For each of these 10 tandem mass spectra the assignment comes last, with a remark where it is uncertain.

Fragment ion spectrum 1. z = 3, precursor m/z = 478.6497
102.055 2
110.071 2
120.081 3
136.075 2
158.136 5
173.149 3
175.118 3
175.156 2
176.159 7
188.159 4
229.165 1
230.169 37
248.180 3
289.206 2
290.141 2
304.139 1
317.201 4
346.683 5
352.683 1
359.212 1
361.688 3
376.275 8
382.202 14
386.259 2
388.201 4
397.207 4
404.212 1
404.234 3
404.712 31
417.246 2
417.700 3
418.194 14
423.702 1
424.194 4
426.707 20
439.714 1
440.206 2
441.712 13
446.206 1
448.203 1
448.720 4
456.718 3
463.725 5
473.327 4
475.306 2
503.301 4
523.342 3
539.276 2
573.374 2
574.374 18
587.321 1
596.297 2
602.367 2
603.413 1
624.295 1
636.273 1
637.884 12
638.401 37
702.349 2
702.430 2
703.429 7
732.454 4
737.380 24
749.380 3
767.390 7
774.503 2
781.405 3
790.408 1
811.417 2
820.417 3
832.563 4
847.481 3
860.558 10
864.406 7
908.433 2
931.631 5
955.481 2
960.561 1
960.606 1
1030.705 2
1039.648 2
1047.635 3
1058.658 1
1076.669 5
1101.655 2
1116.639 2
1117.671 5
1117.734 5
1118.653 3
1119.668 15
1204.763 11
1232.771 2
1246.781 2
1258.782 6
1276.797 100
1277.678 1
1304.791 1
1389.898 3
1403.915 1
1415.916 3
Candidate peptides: {"(tmt)-SSVK(tmt)PTK(tmt)": "low"}
Neutral mass: 1432.927 Da
Peak labels:
230.169  cleaved tag
574.374  y3
860.558  b4
376.275  y1
1117.734  y6
931.631  y4
832.563  a4
317.201  b1
503.301  b3
404.234  b2
1030.705  y5
289.206  a1
475.306  a3
1058.658  b6

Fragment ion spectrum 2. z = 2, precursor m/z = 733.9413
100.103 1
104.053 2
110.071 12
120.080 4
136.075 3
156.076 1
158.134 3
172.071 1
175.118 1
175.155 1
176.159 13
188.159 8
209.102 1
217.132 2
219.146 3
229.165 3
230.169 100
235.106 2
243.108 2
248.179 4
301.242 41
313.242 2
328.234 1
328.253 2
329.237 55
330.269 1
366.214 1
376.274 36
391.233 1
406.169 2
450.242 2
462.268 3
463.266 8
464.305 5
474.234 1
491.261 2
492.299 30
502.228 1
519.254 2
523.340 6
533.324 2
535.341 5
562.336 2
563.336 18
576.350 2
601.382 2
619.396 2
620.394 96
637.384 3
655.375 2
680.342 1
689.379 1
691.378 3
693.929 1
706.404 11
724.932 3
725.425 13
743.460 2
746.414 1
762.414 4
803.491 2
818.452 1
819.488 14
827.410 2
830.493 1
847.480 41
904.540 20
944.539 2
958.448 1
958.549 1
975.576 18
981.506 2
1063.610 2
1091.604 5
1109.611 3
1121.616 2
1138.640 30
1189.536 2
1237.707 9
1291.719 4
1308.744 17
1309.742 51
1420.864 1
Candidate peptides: {"(tmt)-VYAGNLPFK(tmt)": "medium"}
Neutral mass: 1465.868 Da
Peak labels:
230.169  cleaved tag
620.394  y3
329.237  b1
847.480  b6
301.242  a1
376.274  y1
492.299  b2
1138.640  y8
904.540  y6
563.336  b3
975.576  y7
819.488  a6
725.425  parent-NH3 2+
523.340  y2
464.305  a2
535.341  a3
1091.604  b8
120.080  Imm-F
724.932  parent-H2O 2+
136.075  Imm-Y
1063.610  a8
406.169  internal-YAGN
235.106  internal-YA
243.108  internal-AGN
944.539  b7
1121.616  y8-NH3
172.071  internal-GN
830.493  y5-NH3
958.549  y7-NH3

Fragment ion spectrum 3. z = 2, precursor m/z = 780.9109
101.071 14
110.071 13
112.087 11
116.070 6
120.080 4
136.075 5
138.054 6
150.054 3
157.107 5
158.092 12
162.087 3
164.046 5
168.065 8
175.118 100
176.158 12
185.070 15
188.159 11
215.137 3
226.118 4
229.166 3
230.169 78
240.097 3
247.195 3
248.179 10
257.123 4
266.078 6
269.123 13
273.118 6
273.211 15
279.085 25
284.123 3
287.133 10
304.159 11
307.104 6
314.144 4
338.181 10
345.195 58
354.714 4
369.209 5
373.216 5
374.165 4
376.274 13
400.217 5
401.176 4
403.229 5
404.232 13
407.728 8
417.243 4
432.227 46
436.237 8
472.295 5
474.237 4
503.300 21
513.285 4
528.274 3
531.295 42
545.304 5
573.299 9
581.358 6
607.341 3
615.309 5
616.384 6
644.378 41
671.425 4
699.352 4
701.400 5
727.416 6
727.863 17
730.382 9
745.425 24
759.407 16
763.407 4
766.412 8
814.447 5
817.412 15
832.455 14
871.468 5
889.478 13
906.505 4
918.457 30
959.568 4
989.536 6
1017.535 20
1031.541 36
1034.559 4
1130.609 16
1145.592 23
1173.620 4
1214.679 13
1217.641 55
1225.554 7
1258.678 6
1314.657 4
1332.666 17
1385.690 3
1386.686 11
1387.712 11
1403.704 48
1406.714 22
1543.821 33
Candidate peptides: no reliable match
Neutral mass: 1559.807 Da

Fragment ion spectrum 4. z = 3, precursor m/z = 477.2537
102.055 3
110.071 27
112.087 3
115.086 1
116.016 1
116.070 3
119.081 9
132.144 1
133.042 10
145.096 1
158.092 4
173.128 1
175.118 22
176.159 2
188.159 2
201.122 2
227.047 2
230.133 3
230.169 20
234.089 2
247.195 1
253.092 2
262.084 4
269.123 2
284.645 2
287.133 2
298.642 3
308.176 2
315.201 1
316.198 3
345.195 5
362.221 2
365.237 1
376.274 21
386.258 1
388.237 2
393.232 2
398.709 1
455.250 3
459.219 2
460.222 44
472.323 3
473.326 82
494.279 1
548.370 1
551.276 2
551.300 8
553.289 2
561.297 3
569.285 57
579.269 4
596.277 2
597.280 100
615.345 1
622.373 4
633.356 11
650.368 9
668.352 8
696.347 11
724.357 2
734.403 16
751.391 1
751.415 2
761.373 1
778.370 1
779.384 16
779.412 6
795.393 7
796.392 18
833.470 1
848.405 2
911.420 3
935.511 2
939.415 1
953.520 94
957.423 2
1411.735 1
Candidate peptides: {"(tmt)-DDHVTC(cam)PK(tmt)": "high"}
Calculated mass: 1428.7437 Da; Share of listed intensity explained: 63%; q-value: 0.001; Neutral mass: 1428.739 Da
Peak labels:
597.280  b3
473.326  y2
569.285  a3
460.222  b2
110.071  Imm-H
376.274  y1
230.169  cleaved tag
734.403  y4
779.384  b5-H2O
696.347  b4
633.356  y3
133.042  Imm-C(cam)
668.352  a4
345.195  b1
579.269  b3-H2O
262.084  internal-TC(cam)
957.423  b6
201.122  internal-VT
234.089  internal-TC(cam)-CO
253.092  internal-DH
615.345  y3-H2O
173.128  internal-VT-CO
833.470  y5
939.415  b6-H2O

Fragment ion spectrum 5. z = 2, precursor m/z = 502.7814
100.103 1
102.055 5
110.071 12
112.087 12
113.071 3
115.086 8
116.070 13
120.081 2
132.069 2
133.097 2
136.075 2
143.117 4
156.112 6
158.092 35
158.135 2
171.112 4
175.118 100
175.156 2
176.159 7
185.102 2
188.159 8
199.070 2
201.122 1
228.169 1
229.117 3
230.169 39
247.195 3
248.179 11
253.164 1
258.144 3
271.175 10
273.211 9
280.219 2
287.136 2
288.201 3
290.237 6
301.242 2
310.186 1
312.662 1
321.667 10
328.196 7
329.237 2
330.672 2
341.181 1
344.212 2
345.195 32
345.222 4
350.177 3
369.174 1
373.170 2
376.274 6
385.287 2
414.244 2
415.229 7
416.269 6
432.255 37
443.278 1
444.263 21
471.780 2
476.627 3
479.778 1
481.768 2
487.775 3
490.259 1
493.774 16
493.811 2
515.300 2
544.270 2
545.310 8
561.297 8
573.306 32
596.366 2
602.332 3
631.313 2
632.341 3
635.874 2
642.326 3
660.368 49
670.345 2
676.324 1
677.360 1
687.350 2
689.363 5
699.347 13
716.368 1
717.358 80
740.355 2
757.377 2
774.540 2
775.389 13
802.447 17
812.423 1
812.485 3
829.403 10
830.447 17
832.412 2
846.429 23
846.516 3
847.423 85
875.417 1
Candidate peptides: {"(tmt)-DVESGLR": "fairly high"}
Calculated mass: 1003.5501 Da; Share of listed intensity explained: 64%; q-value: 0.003; Neutral mass: 1003.548 Da
Peak labels:
175.118  y1
717.358  b5
660.368  y6
230.169  cleaved tag
432.255  y4
158.092  y1-NH3
345.195  b1
573.306  b3
444.263  b2
802.447  a6
830.447  b6
493.774  parent-H2O 2+
699.347  b5-H2O
112.087  Imm-R-NH3
271.175  y2-NH3
545.310  a3
561.297  y5
415.229  y4-NH3
328.196  y3-NH3
416.269  a2
689.363  a5
102.055  Imm-E
345.222  y3
171.112  internal-GL
143.117  internal-GL-CO
642.326  b4-H2O
288.201  y2
258.144  internal-SGL
229.117  internal-VE
544.270  y5-NH3
414.244  y4-H2O
373.170  internal-VESG
201.122  internal-VE-CO

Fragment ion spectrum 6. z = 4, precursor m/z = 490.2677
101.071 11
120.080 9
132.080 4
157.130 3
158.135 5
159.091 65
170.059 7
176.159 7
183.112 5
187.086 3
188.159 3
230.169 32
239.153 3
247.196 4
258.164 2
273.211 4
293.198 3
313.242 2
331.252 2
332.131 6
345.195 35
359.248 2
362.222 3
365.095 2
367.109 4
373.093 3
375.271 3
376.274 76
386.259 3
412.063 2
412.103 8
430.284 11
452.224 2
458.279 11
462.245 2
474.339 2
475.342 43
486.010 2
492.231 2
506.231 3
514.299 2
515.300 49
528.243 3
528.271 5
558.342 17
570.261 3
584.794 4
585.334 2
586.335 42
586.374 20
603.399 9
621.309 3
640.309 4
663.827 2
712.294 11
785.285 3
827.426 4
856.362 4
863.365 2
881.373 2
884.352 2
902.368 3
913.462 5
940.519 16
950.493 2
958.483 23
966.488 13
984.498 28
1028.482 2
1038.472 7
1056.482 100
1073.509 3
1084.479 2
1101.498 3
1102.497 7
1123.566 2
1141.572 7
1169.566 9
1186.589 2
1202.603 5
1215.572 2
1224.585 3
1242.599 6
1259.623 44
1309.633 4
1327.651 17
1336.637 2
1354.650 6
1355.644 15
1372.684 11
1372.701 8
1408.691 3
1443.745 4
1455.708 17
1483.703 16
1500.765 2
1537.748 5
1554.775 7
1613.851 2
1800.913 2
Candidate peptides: none found
Neutral mass: 1957.042 Da

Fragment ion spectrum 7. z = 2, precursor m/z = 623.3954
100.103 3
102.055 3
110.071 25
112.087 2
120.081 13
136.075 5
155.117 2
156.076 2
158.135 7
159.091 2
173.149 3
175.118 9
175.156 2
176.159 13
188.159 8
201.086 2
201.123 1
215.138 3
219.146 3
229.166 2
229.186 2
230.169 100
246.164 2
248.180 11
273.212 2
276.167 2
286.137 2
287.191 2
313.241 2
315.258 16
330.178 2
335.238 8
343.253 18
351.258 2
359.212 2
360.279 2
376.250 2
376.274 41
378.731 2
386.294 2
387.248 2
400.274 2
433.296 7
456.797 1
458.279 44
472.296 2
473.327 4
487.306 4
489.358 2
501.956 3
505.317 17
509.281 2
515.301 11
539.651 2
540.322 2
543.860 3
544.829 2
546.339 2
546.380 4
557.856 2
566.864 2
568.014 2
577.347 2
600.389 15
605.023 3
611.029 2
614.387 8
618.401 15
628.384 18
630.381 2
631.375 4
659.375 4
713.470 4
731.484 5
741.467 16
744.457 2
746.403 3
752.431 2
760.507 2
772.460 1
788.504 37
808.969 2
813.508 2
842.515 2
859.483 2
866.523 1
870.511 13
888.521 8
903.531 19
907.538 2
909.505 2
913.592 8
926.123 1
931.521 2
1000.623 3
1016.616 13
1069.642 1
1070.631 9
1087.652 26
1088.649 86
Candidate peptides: {"(tmt)-LDGLLEK(tmt)": "fairly high"}
Calculated mass: 1244.7746 Da; Share of listed intensity explained: 51%; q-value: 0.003; Neutral mass: 1244.776 Da
Peak labels:
230.169  cleaved tag
458.279  b2
376.274  y1
788.504  y5
903.531  y6
343.253  b1
628.384  b4
505.317  y2
315.258  a1
741.467  b5
618.401  y3
600.389  y3-H2O
870.511  b6
515.301  b3
614.387  parent-H2O 2+
731.484  y4
487.306  a3
713.470  y4-H2O
102.055  Imm-E
286.137  internal-DGL
842.515  a6

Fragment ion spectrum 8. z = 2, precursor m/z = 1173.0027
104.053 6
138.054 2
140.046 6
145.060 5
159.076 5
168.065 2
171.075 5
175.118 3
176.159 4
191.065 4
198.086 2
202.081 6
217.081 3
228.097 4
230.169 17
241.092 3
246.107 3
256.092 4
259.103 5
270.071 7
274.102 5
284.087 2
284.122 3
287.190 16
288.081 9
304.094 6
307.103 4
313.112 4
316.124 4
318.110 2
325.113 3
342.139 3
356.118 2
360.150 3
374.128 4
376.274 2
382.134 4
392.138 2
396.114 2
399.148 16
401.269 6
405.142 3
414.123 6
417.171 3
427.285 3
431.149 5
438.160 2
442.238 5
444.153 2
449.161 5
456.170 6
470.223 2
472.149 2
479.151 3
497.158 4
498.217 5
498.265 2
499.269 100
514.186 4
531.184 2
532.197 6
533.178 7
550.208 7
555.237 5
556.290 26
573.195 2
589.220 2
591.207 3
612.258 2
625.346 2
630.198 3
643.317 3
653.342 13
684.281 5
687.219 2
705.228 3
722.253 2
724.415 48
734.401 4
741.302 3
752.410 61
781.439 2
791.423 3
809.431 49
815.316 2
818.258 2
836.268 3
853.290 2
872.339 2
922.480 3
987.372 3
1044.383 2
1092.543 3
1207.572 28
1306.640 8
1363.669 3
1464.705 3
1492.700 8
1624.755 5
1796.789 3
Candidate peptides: no reliable match
Neutral mass: 2343.991 Da

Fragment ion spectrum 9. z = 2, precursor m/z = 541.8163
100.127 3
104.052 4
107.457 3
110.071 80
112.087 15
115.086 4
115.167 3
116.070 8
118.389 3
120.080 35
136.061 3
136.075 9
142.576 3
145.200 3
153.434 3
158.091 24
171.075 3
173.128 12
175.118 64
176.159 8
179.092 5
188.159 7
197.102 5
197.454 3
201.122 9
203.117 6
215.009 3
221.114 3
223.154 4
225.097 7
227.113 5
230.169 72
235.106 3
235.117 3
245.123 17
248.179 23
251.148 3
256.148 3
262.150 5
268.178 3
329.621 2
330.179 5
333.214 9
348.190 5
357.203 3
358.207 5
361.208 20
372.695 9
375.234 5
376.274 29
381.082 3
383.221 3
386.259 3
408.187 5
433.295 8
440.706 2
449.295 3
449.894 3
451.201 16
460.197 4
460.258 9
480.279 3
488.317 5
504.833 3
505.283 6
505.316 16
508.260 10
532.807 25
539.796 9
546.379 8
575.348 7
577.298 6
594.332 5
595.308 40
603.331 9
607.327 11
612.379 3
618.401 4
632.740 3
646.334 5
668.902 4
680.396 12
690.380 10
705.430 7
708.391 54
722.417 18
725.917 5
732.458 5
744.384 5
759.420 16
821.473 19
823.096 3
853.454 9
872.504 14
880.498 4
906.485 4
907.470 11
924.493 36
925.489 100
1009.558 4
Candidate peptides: {"(tmt)-MFSLLSR": "fairly high"}
Calculated mass: 1081.6157 Da; Share of listed intensity explained: 42%; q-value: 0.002; Neutral mass: 1081.618 Da
Peak labels:
230.169  cleaved tag
175.118  y1
708.391  b4
595.308  b3
120.080  Imm-F
532.807  parent-H2O 2+
158.091  y1-NH3
361.208  b1
821.473  b5
722.417  y6
245.123  y2-NH3
112.087  Imm-R-NH3
680.396  a4
690.380  b4-H2O
333.214  a1
575.348  y5
577.298  b3-H2O
488.317  y4
358.207  y3-NH3
330.179  internal-FSL-H2O
262.150  y2
348.190  internal-FSL
375.234  y3
104.052  Imm-M
480.279  a2

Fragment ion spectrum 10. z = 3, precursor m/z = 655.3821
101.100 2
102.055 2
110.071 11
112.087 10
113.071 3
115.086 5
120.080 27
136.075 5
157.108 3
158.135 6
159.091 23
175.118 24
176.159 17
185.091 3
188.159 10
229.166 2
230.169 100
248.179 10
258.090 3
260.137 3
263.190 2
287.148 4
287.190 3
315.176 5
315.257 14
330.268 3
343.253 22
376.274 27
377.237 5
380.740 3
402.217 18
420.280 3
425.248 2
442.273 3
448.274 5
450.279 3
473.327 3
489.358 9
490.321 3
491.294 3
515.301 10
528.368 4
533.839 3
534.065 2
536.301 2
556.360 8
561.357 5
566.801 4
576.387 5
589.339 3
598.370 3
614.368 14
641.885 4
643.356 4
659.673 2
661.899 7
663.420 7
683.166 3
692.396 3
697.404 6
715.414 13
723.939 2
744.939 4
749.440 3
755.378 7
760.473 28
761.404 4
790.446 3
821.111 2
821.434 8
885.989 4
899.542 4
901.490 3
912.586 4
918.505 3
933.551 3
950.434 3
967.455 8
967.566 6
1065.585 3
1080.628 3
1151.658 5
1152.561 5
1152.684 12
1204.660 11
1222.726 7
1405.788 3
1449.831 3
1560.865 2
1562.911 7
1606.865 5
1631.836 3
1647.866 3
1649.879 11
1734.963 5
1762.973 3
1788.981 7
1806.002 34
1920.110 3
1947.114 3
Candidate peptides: {"(tmt)-GDLVTWFRPSSLK(tmt)": "high"}
Calculated mass: 1963.1297 Da; Share of listed intensity explained: 44%; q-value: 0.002; Neutral mass: 1963.124 Da
Peak labels:
230.169  cleaved tag
760.473  y5
376.274  y1
120.080  Imm-F
159.091  Imm-W
402.217  b2
614.368  b4
715.414  b5
1204.660  b8
112.087  Imm-R-NH3
515.301  b3
489.358  y2
1562.911  y11
663.420  y4
697.404  b5-H2O
576.387  y3
899.542  y6-NH3
450.279  y6-NH3 2+
287.190  b1
901.490  b6
380.740  y5 2+
1449.831  y10

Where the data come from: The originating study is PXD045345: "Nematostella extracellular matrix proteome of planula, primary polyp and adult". Taxonomy: Nematostella vectensis. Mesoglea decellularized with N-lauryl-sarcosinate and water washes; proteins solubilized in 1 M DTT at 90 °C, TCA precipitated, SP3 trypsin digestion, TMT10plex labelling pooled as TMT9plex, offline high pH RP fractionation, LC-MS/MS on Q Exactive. Proteins were cut into peptides with trypsin. Instrument used: Q Exactive.